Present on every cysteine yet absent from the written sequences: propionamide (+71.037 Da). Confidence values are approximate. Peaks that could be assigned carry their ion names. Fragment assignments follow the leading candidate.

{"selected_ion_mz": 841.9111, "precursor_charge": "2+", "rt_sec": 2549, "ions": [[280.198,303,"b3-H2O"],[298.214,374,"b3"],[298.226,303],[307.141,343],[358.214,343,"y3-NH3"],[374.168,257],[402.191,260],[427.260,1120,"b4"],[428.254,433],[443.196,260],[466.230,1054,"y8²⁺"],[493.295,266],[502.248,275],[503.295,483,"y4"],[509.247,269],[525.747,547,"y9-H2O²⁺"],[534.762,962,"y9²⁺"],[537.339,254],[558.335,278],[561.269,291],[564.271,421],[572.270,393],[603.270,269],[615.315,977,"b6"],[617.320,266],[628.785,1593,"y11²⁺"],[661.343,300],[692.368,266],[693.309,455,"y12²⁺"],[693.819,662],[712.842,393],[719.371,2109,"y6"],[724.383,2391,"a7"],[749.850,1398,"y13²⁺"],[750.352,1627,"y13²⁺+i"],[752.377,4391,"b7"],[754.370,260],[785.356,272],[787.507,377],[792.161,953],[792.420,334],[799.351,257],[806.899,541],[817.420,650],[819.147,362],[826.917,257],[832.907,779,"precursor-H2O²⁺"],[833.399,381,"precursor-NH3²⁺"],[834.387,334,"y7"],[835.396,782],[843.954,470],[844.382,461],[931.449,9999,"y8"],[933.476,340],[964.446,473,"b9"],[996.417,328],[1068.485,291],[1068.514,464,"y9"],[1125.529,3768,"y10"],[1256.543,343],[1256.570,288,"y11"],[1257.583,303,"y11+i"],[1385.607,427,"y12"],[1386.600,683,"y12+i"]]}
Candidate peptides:
1. ALLEMGHPDSEQISR (prob. 99%)
Mods: none; Chemical formula: C70H115N21O25S; Intensity explained: 73%; Cleavages seen: 9 of 14; Protein: Spectrin beta chain, non-erythrocytic 4 (SPTBN4, Q9H254); Residues: 1686-1700; Taxon: Homo sapiens; Measured neutral mass: 1681.808 Da; Residues the ladder does not order: A1-L2, S10-E11, Q12-R15

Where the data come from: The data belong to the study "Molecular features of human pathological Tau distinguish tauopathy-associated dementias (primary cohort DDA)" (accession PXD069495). Sample source (organism): Homo sapiens. The sample: material: cerebral cortex; clinical group: chronic traumatic encephalopathy; extract: sarkosyl-insoluble fraction. Protein digestion was performed with trypsin. Instrument = timsTOF Pro.